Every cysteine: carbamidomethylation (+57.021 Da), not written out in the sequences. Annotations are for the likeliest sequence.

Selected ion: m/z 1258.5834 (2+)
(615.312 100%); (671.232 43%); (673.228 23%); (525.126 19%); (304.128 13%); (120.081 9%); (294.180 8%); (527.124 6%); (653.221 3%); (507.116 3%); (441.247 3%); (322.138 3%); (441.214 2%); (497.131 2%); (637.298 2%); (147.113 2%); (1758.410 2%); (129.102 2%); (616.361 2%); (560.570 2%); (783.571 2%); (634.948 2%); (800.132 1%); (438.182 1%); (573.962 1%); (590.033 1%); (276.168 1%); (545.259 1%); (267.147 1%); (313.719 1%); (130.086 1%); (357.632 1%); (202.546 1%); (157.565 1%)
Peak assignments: no assignments
Hits: no reliable match

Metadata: Organism(s): Saccharomyces cerevisiae. Recorded for this sample: strain: BY4742 derivative; material: purified oligosaccharyltransferase complex; genotype: OST3 complex only (ost6 deletion, OST3 overexpression, OST4-1D4 tag); extract: tryptic peptides, EndoH deglycosylated. Proteins were proteolysed with trypsin. Acquired on Q Exactive with HCD.